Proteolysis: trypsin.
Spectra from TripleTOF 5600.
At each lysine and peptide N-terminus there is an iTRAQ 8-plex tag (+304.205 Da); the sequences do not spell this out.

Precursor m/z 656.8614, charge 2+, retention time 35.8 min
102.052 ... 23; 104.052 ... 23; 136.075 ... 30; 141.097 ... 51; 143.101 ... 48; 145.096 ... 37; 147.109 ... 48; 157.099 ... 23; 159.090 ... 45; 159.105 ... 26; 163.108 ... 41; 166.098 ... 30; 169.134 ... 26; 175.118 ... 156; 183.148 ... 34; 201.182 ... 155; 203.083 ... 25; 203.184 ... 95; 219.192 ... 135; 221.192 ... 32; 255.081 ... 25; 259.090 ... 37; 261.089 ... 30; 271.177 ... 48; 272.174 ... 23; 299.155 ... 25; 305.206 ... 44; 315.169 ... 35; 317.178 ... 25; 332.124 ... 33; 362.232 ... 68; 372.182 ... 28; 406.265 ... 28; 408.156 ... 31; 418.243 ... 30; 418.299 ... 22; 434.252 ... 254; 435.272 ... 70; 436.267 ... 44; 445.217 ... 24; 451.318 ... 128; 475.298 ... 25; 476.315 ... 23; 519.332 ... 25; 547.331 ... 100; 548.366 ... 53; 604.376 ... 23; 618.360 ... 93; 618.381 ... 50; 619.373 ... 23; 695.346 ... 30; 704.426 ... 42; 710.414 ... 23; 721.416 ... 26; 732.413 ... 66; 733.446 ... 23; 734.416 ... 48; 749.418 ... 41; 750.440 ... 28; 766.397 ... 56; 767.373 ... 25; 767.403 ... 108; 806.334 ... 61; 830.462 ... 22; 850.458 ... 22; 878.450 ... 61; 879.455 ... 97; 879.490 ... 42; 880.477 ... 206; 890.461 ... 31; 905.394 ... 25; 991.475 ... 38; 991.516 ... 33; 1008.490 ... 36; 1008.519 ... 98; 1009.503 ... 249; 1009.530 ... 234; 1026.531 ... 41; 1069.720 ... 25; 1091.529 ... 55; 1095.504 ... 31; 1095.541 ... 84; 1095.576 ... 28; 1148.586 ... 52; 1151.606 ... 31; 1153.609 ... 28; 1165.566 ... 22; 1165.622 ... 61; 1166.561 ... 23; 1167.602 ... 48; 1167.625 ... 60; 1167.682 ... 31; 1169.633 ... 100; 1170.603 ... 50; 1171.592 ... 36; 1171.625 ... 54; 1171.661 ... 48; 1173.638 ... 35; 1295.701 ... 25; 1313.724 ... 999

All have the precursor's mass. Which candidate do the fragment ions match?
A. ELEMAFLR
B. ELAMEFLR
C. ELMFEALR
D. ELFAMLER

B

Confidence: 99%
Fragment annotation:
* 104.052 = M immonium
* 175.118 = y1
* 271.177 = y2-NH3
* 406.265 = a1
* 418.243 = y3-NH3
* 434.252 = b1
* 435.272 = y3
* 547.331 = b2
* 618.381 = b3
* 695.346 = y5
* 721.416 = a4
* 749.418 = b4
* 766.397 = y6
* 850.458 = a5
* 878.450 = b5
* 879.490 = y7